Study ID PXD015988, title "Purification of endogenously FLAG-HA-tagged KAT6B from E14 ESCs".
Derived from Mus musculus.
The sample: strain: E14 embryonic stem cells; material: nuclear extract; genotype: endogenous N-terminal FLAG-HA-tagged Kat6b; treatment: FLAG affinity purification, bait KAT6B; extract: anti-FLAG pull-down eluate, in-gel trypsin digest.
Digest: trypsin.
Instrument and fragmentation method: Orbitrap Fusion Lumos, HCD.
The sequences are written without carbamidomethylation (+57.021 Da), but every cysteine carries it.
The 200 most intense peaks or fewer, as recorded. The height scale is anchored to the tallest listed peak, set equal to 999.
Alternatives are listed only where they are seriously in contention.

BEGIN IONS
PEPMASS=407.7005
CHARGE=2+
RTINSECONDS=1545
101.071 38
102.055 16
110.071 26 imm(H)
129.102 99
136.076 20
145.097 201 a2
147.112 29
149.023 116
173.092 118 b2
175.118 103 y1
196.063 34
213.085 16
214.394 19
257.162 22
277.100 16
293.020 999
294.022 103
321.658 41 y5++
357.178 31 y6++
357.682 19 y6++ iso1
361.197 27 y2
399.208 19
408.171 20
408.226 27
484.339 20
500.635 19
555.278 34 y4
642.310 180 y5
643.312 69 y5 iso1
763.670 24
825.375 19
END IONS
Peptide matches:
1. TASGHWR [99%]
Modifications: none; Chemical formula: C35H51N13O10; Monoisotopic mass: 813.3882 Da; From protein: Origin recognition complex subunit 3 (Orc3, Q9JK30); Measured neutral mass: 813.386 Da; Residues the ladder does not order: G4-H5